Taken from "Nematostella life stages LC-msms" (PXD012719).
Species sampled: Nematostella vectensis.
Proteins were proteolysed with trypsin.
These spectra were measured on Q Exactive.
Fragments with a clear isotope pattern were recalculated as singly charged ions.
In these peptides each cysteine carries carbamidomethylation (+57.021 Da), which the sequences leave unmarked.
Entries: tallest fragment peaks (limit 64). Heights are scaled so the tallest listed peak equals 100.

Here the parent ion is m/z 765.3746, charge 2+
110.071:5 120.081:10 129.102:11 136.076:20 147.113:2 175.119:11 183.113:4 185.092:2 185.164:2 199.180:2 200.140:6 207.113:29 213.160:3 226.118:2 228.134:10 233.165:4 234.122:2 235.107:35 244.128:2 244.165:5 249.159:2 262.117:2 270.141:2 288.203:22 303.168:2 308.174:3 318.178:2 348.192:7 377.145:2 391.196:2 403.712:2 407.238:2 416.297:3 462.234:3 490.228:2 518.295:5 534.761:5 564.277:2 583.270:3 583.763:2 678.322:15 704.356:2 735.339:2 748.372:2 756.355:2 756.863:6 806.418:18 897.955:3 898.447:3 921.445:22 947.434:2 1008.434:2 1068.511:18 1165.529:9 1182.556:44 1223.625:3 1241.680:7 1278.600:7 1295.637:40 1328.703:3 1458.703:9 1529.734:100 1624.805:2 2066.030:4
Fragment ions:
- 120.081: imm F
- 136.076: imm Y
- 175.119: y1
- 200.140: internal-LN-CO
- 207.113: a2
- 228.134: internal-LN
- 234.122: internal-NF-CO
- 235.107: b2
- 244.128: internal-DK
- 262.117: internal-NF
- 288.203: y2
- 348.192: b3
- 377.145: internal-NFD
- 391.196: internal-YLN
- 403.712: y6++
- 462.234: b4
- 490.228: internal-LNFD
- 518.295: y4
- 534.761: y8++
- 583.270: y9-NH3++
- 678.322: y5
- 756.863: p-NH3++
- 806.418: y6
- 921.445: y7
- 1068.511: y8
- 1165.529: y9-NH3
- 1182.556: y9
- 1295.637: y10
- 1458.703: y11
- 1529.734: p
Candidate sequences:
1. AYLNFDKCTELR	almost certain, 99%
Calculated monoisotopic mass: 1528.7344 Da
Precursor error: +0.2 ppm
Explained intensity: 82%
Cleavages seen: 10 of 11
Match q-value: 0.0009
Species: Nematostella vectensis
Precursor neutral mass: 1528.735 Da